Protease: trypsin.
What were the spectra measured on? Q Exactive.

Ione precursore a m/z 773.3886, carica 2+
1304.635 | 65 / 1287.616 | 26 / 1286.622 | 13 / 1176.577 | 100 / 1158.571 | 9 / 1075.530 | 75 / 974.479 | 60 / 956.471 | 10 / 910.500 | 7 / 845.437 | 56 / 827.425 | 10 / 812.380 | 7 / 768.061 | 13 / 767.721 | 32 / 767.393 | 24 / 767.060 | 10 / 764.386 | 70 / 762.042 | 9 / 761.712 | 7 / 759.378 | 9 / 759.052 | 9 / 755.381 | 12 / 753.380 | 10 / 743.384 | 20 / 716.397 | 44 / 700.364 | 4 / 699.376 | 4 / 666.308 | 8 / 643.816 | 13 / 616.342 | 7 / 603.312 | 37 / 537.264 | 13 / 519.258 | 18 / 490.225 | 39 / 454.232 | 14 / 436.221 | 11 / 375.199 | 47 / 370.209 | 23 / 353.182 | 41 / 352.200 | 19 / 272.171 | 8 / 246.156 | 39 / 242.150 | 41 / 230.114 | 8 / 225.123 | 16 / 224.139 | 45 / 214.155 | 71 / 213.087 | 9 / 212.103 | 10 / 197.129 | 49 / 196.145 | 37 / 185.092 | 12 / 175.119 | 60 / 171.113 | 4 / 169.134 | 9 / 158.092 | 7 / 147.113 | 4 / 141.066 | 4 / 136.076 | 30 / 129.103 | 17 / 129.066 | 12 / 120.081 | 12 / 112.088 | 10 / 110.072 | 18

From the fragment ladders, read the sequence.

A neutral mass of 1544.763 Da follows from the precursor at m/z 773.3886 with charge 2+.

Start at 19.018 (water plus a proton) and follow the y series from the C-terminus:
y1 175.119: +156.101 = R
y2 246.156: +71.037 = A
y3 375.199: +129.043 = E
y4 490.225: +115.026 = D
y5 603.312: +113.087 = L/I
y6 716.397: +113.085 = L/I
y7 845.437: +129.040 = E
y8 974.479: +129.042 = E
y9 1075.530: +101.051 = T
y10 1176.577: +101.047 = T
y11 1304.635: +128.058 = Q
Delta (MH+ - last y): 241.13 = possibly L/I + Q (order not shown)

The b-ion series, read from the N-terminus, with a start of 1.007 (one proton):
b2 242.150: +241.143 = possibly L/I + Q (order not shown)
b3 370.209: +128.059 = Q

Combined: <gap 241.143>QTTEELLDEAR. These steps give only the mass of each gap. Leu and Ile weigh the same, so both are written L.

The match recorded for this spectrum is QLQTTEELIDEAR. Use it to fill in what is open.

The gap of 241.143 is QL, calculated 241.143.
Whole peptide: calculated 1544.768 Da, measured 1544.763.

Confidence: 99%
Marked peaks:
  1176.577 y10
  1075.530 y9
  214.155 a2
  764.386 precursor-H2O++
  1304.635 y11
  175.119 y1
  974.479 y8
  845.437 y7
  375.199 y3
  224.139 b2-H2O
  716.397 y6
  242.150 b2
  353.182 b3-NH3
  490.225 y4
  246.156 y2
  603.312 y5
  1287.616 y11-NH3
  370.209 b3
  352.200 b3-H2O
  225.123 b2-NH3
  454.232 b4-NH3
  1286.622 y11-H2O
  643.816 y11-H2O++
  827.425 y7-H2O
  956.471 y8-H2O
  212.103 QT-H2O internal
  112.088 imm(R-NH3)
  1158.571 y10-H2O
  230.114 QT internal
  158.092 y1-NH3
  812.380 b7-H2O
  700.364 y12-H2O++
  699.376 y6-NH3